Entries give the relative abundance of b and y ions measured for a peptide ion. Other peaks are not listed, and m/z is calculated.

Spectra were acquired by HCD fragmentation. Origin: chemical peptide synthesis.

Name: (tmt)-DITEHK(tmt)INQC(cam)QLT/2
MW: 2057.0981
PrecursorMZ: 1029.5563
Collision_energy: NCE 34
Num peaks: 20
120.066 3 y1
345.197 86 b1
458.281 27 b2
521.239 4 y4
559.329 26 b3
591.848 74 b6++
648.390 37 b7++
688.371 49 b4
705.411 43 b8++
769.441 43 b9++
825.430 22 b5
849.456 34 b10++
913.485 100 b11++
970.027 47 b12++
1182.688 12 b6
1233.682 12 y8
1295.772 6 b7
1370.741 8 y9
1409.815 5 b8
1600.831 5 y11

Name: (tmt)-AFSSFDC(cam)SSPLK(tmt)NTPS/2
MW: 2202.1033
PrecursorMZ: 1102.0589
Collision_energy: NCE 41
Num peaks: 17
203.103 17 y2
301.207 100 b1
448.276 50 b2
535.308 42 b3
622.340 30 b4
769.408 10 b5
775.451 13 y5
884.435 55 b6
888.535 3 y6
893.466 3 b12++
950.487 8 b13++
985.588 11 y7
1044.466 13 b7
1072.620 3 y8
1131.498 12 b8
1218.530 9 b9
1428.667 4 b11

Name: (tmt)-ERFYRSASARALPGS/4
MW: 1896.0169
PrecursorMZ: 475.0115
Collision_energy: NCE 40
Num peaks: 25
106.050 69 y1
163.071 6 y2
258.161 31 b2++
260.124 78 y3
327.854 33 b5+++
331.695 3 b3++
356.864 6 b6+++
359.213 31 b1
373.208 6 y4
380.543 6 b7+++
409.554 11 b8+++
413.226 14 b4++
433.233 14 b9+++
444.245 6 y5
485.267 100 b10+++
508.946 39 b11+++
546.641 19 b12+++
578.992 8 b13+++
597.999 22 b14+++
649.346 36 b9++
671.383 6 y7
691.862 11 y13++
727.397 8 b10++
762.915 8 b11++
829.453 11 y9

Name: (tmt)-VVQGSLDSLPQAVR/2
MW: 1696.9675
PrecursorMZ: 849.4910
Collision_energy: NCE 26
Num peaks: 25
175.119 25 y1
274.187 2 y2
329.239 67 b1
345.224 3 y3
428.307 48 b2
556.366 32 b3
570.336 28 y5
613.387 9 b4
683.420 7 y6
685.375 1 y13++
700.419 10 b5
770.452 100 y7
813.503 9 b6
885.479 11 y8
928.530 84 b7
998.563 8 y9
1015.562 14 b8
1085.595 8 y10
1128.646 40 b9
1142.616 37 y11
1270.675 33 y12
1353.758 5 b11
1369.743 57 y13
1424.795 5 b12
1523.863 13 b13

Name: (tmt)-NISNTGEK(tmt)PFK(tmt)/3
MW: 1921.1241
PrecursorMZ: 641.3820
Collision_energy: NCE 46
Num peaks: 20
344.213 100 b1
376.276 50 y1
457.297 32 b2
489.331 8 y4++
523.344 15 y2
544.329 26 b3
582.363 3 y6++
620.397 81 y3
632.887 2 y7++
651.875 3 b8++
658.372 18 b4
689.908 2 y8++
700.401 1 b9++
733.424 3 y9++
759.420 10 b5
816.441 12 b6
945.484 18 b7
977.655 1 y4
1163.719 2 y6
1264.767 1 y7

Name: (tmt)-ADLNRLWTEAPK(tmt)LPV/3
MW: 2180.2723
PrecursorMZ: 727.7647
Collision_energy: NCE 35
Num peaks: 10
215.139 100 y2
301.207 17 b1
400.235 50 b5++
416.234 100 b2
529.318 17 b3
643.361 17 b4
664.862 50 b9++
700.380 33 b10++
853.571 33 y6
883.530 33 y13++

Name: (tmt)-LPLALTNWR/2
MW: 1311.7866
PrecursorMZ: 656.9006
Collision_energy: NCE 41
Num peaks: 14
175.119 30 y1
343.254 68 b1
361.198 10 y2
440.307 6 b2
475.241 5 y3
553.391 17 b3
576.289 8 y4
624.428 31 b4
689.373 9 y5
737.512 11 b5
760.410 17 y6
838.560 5 b6
873.494 11 y7
970.547 100 y8

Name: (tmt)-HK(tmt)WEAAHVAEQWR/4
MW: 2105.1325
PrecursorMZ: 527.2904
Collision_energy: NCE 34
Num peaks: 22
175.119 8 y1
347.208 2 b4+++
361.198 2 y2
362.747 4 b2++
367.229 2 b1
370.887 8 b5+++
394.566 2 b6+++
440.252 20 b7+++
455.787 3 b3++
463.236 8 y7++
473.275 5 b8+++
489.257 8 y3
496.954 7 b9+++
520.308 18 b4++
539.968 2 b10+++
555.827 34 b5++
591.345 100 b6++
618.299 15 y4
659.875 20 b7++
689.337 58 y5
788.405 20 y6
925.464 2 y7

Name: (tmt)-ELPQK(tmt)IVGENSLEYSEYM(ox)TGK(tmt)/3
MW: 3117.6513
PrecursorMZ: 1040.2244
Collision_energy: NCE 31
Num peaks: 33
359.213 25 b1
376.276 15 y1
422.725 2 y5++
433.297 22 y2
472.297 31 b2
527.837 13 b5++
534.345 35 y3
584.379 37 b6++
612.294 3 y8++
633.913 56 b7++
662.424 9 b8++
681.380 17 y4
697.408 4 b4
726.945 31 b9++
783.966 32 b10++
827.482 40 b11++
844.444 22 y5
884.024 48 b12++
948.546 100 b13++
973.486 15 y6
1030.077 44 b14++
1060.518 25 y7
1073.593 29 b15++
1138.115 43 b16++
1167.750 7 b6
1211.632 5 y17++
1219.646 24 b17++
1223.582 19 y8
1266.819 12 b7
1293.164 11 b18++
1324.188 18 y19++
1352.624 15 y9
1465.708 4 y10

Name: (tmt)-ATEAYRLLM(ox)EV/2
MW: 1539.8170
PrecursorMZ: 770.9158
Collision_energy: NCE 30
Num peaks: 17
247.129 7 y2
301.207 100 b1
394.164 33 y3
402.255 28 b2
461.253 54 b6++
507.248 7 y4
517.795 24 b7++
531.298 72 b3
574.337 43 b8++
602.335 46 b4
647.855 33 b9++
712.376 89 b10++
765.398 20 b5
776.433 11 y6
921.499 7 b6
1010.534 22 y8
1240.624 20 y10

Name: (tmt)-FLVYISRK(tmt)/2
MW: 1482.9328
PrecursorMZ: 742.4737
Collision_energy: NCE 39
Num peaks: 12
376.276 72 y1
377.239 100 b1
490.323 93 b2
589.391 75 b3
619.409 9 y3
732.493 10 y4
752.454 48 b4
865.539 15 b5
895.556 13 y5
952.570 7 b6
994.625 12 y6
1107.709 21 y7